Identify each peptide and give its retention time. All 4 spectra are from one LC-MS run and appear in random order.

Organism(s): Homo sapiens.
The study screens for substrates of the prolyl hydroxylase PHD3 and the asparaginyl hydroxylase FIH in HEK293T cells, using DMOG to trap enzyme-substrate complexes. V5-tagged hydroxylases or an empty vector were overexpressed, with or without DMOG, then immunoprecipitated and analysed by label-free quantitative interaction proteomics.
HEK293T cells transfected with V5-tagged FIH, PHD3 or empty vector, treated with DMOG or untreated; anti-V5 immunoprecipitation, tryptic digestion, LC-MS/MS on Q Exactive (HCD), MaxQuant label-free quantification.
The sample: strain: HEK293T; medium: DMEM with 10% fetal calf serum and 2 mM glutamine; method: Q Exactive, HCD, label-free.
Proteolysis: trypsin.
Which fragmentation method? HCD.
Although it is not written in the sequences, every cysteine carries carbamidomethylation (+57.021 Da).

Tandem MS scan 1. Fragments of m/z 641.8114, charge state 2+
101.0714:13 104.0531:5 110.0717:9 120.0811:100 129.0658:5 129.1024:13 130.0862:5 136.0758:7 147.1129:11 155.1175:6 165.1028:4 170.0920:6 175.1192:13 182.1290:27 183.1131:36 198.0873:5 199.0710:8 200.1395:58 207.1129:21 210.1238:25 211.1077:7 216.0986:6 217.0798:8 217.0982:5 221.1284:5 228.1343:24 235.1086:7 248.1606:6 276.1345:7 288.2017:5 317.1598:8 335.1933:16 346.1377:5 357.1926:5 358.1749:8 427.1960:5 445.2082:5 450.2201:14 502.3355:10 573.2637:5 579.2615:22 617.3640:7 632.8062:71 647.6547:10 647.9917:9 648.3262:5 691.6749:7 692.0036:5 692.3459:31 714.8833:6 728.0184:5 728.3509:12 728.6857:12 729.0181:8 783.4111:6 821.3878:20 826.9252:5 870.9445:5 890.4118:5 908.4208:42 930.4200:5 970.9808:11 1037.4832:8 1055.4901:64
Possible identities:
#1 QVFSEIEDSTK (0.99)
Annotation: y1 +K 147.1129; y2 +T 248.1606; y3 +S 335.1933; y4 +D 450.2201; y5 +E 579.2615; y6 +I 692.3459; y7 +E 821.3878; y8 +S 908.4208; y9 +F 1055.4901; b2 +QV 228.1343; y1-18 129.1024; y1-17 130.0862; y8-18 890.4118; y9-18 1037.4832; b2-18 210.1238; b2-17 211.1077; b3-18 357.1926; b3-17 358.1749; b4-17 445.2082; b5-18 573.2637; b8-18 930.4200; a1 101.0714; a2 200.1395; p-18^2+ 632.8062; internal SE-18 199.0710; internal FS-28 207.1129; internal SE 217.0798; internal FS-18 217.0982; internal FS 235.1086; imm. F 120.0811
tR = 34.3 min

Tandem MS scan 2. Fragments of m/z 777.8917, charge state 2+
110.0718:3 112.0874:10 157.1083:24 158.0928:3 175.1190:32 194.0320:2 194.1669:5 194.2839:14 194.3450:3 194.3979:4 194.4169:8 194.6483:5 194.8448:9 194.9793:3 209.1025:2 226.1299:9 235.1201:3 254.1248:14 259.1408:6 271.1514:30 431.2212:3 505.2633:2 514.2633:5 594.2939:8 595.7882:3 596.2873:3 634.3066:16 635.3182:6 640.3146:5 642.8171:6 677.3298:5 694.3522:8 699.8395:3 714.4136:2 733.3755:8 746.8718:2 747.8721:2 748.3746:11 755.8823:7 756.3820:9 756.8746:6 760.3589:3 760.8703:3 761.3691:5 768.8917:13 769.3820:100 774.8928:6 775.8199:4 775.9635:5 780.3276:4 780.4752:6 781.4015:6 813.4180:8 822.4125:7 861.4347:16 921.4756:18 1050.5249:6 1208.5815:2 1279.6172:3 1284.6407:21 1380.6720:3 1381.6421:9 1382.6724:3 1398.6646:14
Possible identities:
#1 RNPHEVQPSYATR (0.99)
Annotation: y1 +R 175.1190; y6 694.3522; y7 +Q 822.4125; y8 +V 921.4756; y9 +E 1050.5249; y10^2+ +H 594.2939; y11 +P 1284.6407; y11^2+ 642.8171; y12 +N 1398.6646; y12^2+ 699.8395; b2 +RN 271.1514; b4 +PH 505.2633; b5 +E 634.3066; b6 +V 733.3755; b7 +Q 861.4347; b7^2+ 431.2212; b10 +PSY 1208.5815; b11 +A 1279.6172; b11^2+ 640.3146; b12 +T 1380.6720; y1-18 157.1083; y1-17 158.0928; y2-17 259.1408; y6-17 677.3298; y12-17 1381.6421; b2-17 254.1248; b9-18^2+ 514.2633; b10-18^2+ 595.7882; b10-17^2+ 596.2873; p-18^2+ 768.8917; p-17^2+ 769.3820; internal PH 235.1201; imm. H 110.0718; imm. R-17 112.0874
tR = 18.1 min

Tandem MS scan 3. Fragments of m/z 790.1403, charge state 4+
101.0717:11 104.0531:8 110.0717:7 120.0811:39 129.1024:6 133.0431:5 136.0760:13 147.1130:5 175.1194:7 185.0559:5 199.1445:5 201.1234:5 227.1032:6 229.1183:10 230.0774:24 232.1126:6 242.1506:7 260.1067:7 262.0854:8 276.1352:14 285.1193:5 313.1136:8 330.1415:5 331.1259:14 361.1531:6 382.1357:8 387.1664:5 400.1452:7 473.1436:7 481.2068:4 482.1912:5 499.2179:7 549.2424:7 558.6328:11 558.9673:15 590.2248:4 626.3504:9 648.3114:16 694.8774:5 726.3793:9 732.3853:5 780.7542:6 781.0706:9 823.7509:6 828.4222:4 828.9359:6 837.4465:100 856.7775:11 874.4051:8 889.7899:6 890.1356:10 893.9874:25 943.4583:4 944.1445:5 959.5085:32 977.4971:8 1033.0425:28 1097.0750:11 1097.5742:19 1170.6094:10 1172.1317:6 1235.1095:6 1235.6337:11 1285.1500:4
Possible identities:
#1 DNTCVVEFQFMLPTSHPNRGNIPTLNR (0.99)
Annotation: y1 +R 175.1194; y11^2+ 626.3504; y12^2+ +H 694.8774; y15^2+ +PTS 837.4465; y15^3+ 558.6328; y16^2+ +L 893.9874; y17^2+ +M 959.5085; y18^2+ +F 1033.0425; y19^2+ +Q 1097.0750; y20^2+ +F 1170.6094; y21^3+ +E 823.7509; y22^3+ +V 856.7775; b2 +DN 230.0774; b3 +T 331.1259; b5 +CV 590.2248; y15-17^2+ 828.9359; b3-18 313.1136; b4-18 473.1436; internal VV 199.1445; internal VE-28 201.1234; internal VE 229.1183; internal CV-28 232.1126; internal CV 260.1067; internal TC 262.0854; internal FQ 276.1352; internal TCV 361.1531; imm. Q 101.0717; imm. M 104.0531; imm. H 110.0717; imm. F 120.0811; imm. C(cam) 133.0431; y15^3+ iso1 558.9673; y19^2+ iso1 1097.5742
tR = 50.6 min

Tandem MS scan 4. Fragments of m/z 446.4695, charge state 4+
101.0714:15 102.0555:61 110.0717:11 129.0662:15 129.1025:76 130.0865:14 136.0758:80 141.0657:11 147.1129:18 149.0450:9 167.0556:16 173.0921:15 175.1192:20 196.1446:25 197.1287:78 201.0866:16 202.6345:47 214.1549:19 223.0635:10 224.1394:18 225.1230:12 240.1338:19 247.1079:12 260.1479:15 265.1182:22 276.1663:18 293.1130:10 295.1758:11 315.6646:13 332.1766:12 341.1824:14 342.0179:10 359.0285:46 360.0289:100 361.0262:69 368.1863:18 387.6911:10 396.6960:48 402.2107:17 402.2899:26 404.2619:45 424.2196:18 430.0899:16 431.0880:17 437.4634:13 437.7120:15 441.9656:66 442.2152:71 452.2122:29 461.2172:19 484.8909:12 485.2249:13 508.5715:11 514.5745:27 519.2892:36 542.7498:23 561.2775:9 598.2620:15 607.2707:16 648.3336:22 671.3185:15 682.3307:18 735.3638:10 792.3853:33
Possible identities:
#1 QLAEKEYEGSEDTRK (0.99)
Annotation: y1 +K 147.1129; y3 +TR 404.2619; y3^2+ 202.6345; y4 +D 519.2892; y4^2+ 260.1479; y5 +E 648.3336; y6 +S 735.3638; y6^2+ 368.1863; y7 +G 792.3853; y7^2+ 396.6960; y8^2+ +E 461.2172; y9^2+ +Y 542.7498; y10^2+ +E 607.2707; y11^2+ +K 671.3185; y13^3+ +AE 514.5745; y1-18 129.1025; y1-17 130.0865; y5-18^2+ 315.6646; y7-18^2+ 387.6911; y8-18^2+ 452.2122; y10-18^2+ 598.2620; b2-18 224.1394; b2-17 225.1230; b3-18 295.1758; b4-18 424.2196; b6-18^2+ 341.1824; a1 101.0714; a2 214.1549; p-18^4+ 441.9656; p-17^4+ 442.2152; internal AE-28 173.0921; internal AE 201.0866; internal EY-28 265.1182; internal EY 293.1130; imm. E 102.0555; imm. Y 136.0758
tR = 19.6 min